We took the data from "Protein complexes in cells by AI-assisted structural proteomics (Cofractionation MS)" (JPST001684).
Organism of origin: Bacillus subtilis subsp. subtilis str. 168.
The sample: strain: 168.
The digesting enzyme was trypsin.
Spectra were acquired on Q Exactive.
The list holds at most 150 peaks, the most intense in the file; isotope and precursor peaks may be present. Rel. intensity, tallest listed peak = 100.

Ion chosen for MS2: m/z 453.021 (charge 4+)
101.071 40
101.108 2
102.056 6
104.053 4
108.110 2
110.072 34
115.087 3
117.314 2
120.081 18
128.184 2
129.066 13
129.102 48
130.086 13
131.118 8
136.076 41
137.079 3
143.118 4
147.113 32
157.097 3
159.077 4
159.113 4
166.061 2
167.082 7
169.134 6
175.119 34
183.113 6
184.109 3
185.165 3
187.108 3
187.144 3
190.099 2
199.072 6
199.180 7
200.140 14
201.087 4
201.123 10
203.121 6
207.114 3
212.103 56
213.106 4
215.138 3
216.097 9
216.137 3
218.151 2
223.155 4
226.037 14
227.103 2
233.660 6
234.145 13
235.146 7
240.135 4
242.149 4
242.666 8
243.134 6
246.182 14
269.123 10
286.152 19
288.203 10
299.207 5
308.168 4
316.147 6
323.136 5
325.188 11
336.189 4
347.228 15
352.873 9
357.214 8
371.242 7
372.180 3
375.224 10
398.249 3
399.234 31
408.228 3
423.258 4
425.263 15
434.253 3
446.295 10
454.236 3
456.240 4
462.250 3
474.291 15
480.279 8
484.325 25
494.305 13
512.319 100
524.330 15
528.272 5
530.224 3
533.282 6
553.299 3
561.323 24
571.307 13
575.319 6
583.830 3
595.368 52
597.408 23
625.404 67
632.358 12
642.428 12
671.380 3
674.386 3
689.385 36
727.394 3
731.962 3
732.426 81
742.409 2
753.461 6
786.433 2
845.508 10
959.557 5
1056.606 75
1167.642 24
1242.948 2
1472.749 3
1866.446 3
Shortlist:
#1 ERLILQPNIHAVHIR (prob. 99%)
Calculated mass: 1808.0533 Da | Intensity explained: 56% | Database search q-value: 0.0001 | Neutral mass: 1808.055 Da | Order taken from the database: E1-R2
Peak identities:
mz,ion
512.319,b4
732.426,y6
1056.606,y9
625.404,b5
212.103,internal PN
595.368,y5
101.071,Imm-Q
175.119,y1
110.072,Imm-H
399.234,b3
484.325,a4
1167.642,y10-NH3
597.408,a5
286.152,b2
425.263,y3
524.330,y4
494.305,b4-H2O
325.188,internal PNI
288.203,y2
845.508,y7
269.123,b2-NH3
352.873,y9³⁺
480.279,y8²⁺
371.242,a3
753.461,b6
533.282,internal PNIHA
102.056,a1
959.557,y8
213.106,internal PN M+1
242.149,internal LQ
423.258,y7²⁺
462.250,internal PNIH
184.109,internal PN-CO